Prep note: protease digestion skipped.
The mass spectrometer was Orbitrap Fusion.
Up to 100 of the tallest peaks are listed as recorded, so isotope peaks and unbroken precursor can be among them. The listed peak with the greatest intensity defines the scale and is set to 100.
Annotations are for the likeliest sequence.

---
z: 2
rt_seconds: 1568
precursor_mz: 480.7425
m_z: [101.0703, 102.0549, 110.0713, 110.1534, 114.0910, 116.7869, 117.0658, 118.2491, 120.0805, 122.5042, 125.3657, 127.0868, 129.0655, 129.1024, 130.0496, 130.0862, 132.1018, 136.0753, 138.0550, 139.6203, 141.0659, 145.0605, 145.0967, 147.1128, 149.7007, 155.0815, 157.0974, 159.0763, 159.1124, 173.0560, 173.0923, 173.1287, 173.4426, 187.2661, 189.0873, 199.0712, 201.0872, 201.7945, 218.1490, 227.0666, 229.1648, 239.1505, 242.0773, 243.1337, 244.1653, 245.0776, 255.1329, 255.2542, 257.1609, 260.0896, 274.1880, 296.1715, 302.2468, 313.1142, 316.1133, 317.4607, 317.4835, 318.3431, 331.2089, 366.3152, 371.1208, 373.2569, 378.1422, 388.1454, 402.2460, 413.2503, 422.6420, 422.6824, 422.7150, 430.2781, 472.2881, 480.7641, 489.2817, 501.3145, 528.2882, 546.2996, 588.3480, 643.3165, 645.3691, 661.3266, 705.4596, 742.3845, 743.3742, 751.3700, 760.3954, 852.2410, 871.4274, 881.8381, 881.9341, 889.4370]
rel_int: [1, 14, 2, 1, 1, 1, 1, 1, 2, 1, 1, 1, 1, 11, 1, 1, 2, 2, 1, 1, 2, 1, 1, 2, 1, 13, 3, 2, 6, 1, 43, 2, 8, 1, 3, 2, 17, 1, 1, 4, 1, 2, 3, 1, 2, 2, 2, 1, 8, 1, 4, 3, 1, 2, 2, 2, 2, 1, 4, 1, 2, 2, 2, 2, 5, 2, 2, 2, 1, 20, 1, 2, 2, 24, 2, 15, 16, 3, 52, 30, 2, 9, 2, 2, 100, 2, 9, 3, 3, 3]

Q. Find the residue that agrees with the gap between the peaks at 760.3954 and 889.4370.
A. Peak-to-peak difference 129.0416; matches glutamate (E), residue mass 129.0426.

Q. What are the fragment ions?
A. int(AG-CO) 101.0703; immonium E 102.0549; int(GS-CO) 117.0658; int(AG) 129.0655; int(GV-CO) 129.1024; int(SA-H2O) 141.0659; int(GS) 145.0605; int(GV) 157.0974; int(SA) 159.0763; int(DG) 173.0560; a2 173.0923; b2 201.0872; int(ED-H2O) 227.0666; int(DGS-H2O) 242.0773; int(ED) 245.0776; y2-NH3 257.1609; int(DGS) 260.0896; y2 274.1880; b3 316.1133; y3 373.2569; y4-NH3 413.2503; y4 430.2781; y5 501.3145; y6 588.3480; y7 645.3691; y8-H2O 742.3845; y8-NH3 743.3742; y8 760.3954; y9-H2O 871.4274; y9 889.4370

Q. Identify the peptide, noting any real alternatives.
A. AEDGSAGVRV
ID confidence: 0.99

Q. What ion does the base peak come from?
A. Assignment for m/z 760.3954: y8, i.e. the last 8 residues (DGSAGVRV), charge 1+.